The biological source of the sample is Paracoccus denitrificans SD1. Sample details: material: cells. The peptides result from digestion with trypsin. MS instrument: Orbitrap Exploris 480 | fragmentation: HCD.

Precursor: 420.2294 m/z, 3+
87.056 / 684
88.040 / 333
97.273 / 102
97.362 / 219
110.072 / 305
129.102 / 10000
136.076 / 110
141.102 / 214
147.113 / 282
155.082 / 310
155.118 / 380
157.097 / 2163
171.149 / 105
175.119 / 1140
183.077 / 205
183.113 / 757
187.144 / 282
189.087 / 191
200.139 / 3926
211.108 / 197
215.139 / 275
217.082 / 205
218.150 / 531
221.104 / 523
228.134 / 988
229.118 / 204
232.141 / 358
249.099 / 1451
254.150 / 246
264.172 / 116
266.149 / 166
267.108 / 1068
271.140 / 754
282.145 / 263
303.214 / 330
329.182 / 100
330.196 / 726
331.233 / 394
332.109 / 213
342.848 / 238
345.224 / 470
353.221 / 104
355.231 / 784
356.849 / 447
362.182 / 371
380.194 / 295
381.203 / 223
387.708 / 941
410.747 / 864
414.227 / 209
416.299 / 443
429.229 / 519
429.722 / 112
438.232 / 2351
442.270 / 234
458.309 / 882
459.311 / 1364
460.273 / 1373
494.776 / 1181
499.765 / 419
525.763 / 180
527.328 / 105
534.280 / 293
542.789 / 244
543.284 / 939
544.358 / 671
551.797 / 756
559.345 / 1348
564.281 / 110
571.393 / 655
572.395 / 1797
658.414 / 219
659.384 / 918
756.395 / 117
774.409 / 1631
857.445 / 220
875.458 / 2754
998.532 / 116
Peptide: GVNLTDDQLKR
Confidence: almost certain, 99%
Alternative assignments: -
Modified residues: none
Molecular formula: C52H91N17O19
Explained intensity: 63%
Bond coverage: 9 of 10
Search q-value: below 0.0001
Stretches of unproven order: G1-V2
Annotated peaks:
ion	m/z
a2	129.10
y3-NH3++	200.14
y7	875.46
y7++	438.23
b2	157.10
y6	774.41
y8++	494.78
y1	175.12
internal-NL	228.13
y6++	387.71
y9-NH3++	543.28
y5	659.38
y9++	551.80
b3	271.14
y5++	330.20
Imm-N	87.06
y4	544.36
y7-H2O++	429.23
y3	416.30
Imm-D	88.04
y2	303.21
internal-LT-CO	187.14
internal-LT	215.14
b10++	542.79
y7-H2O	857.45
internal-TDD	332.11
p-H2O+++	414.23
internal-TD	217.08
internal-TD-CO	189.09
y6-H2O	756.40
y4-NH3++	264.17
y7-NH3++	429.72
y4-NH3	527.33
internal-NLT	329.18
Probable second peptide in the scan: EHILLGR/2 at m/z 419.25, with y2 232.14, b2 267.11, y3 345.22, b3 380.19, y4 458.31, y5 571.39